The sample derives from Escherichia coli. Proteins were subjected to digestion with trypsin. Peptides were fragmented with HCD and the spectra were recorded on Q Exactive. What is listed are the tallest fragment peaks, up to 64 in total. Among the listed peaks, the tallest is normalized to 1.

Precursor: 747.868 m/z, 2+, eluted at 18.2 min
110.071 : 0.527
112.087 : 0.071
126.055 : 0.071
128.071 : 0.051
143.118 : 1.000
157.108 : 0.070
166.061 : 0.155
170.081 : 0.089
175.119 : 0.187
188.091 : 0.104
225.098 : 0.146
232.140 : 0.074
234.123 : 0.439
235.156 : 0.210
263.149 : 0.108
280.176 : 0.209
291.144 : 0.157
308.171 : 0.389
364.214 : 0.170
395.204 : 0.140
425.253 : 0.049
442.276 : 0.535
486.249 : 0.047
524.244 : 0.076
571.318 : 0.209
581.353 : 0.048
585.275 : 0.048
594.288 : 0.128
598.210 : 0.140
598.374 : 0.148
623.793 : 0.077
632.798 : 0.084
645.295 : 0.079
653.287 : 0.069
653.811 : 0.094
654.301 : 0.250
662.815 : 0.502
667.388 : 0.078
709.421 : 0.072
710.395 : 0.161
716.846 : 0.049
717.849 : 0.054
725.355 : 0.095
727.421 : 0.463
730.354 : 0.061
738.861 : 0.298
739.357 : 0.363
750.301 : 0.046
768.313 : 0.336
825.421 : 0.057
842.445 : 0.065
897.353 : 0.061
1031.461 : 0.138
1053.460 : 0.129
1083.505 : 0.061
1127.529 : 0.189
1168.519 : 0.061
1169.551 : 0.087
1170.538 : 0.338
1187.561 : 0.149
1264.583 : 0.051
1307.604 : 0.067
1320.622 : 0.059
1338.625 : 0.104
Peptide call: (+57.02)-IHSEEDERPIGR, probability 80%
Annotated peaks:
175.119: y1
232.140: y2
442.276: y4
598.374: y5
727.421: y6
364.214: y6^2+
842.445: y7
486.249: y8^2+
1187.561: y10
594.288: y10^2+
662.815: y11^2+
308.171: b2
395.204: b3
524.244: b4
653.287: b5
768.313: b6
897.353: b7
1053.460: b8
1320.622: b11
157.108: y1-H2O
425.253: y4-NH3
581.353: y5-NH3
710.395: y6-NH3
825.421: y7-NH3
1083.505: y9-NH3
1169.551: y10-H2O
1170.538: y10-NH3
585.275: y10-H2O^2+
1307.604: y11-NH3
653.811: y11-H2O^2+
654.301: y11-NH3^2+
750.301: b6-H2O
623.793: b10-NH3^2+
143.118: a1
280.176: a2
738.861: precursor-H2O^2+
739.357: precursor-NH3^2+
225.098: internal-HS
110.071: imm(H)
112.087: imm(R-NH3)